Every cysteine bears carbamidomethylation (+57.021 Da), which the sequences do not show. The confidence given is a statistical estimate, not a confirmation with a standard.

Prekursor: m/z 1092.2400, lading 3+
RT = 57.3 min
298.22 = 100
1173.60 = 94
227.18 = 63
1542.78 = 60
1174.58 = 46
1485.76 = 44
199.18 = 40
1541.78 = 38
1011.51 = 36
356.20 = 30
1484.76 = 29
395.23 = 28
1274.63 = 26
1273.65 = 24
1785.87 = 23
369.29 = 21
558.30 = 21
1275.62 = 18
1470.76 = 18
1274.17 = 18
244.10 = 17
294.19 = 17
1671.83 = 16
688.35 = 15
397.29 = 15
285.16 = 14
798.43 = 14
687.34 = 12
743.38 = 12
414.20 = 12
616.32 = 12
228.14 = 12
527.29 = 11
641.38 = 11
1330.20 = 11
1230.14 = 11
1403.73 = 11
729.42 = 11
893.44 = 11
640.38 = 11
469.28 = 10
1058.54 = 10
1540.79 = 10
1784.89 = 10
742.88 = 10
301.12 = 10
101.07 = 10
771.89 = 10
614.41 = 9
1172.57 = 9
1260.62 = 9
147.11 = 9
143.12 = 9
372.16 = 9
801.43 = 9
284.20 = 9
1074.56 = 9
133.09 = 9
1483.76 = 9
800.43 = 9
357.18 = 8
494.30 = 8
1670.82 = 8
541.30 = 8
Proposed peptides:
1. LNQLM[Oxidation]LSIPNIPHESTPIGETEDDNIVIR (0.90)
Elemental formula: C141H232N38O49S
Monoisotopic mass: 3273.6551 Da
Precursor error: +13.1 ppm
Bond coverage: 12 of 28
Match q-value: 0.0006
Protein's organism: Brochothrix thermosphacta
Observed mass: 3273.698 Da
Order not fixed by the main ion series: L1-N2, L6-S7, P9-I11, P12-T16, P17-I18, G19-E20, T21-D23, N25-R29
Fragment ions: y5 614.41, y9 1074.56, y11 1260.62, y13 1470.76, y18^2 1011.51, y21^2 1173.60, y22^2 1230.14, y24^2 1330.20, y25^2 1403.73, b2 228.14, b3 356.20, b4 469.28, b5 616.32, b23^2 1273.65, b7-H2O 798.43, b14-NH3^2 800.43, b27-NH3^2 1485.76, b28-H2O^2 1541.78, internal-PNIPHE 688.35, imm Q 101.07

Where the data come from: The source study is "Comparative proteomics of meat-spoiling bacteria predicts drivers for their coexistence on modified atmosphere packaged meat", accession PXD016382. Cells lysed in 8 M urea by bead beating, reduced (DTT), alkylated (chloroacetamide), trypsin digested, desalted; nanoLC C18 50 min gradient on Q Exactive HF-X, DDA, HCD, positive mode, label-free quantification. Experimental condition: material: bacterial cells; medium: meat simulation medium; time: exponential growth phase. Protease used: trypsin. Recorded with HCD fragmentation (instrument: Q Exactive HF-X).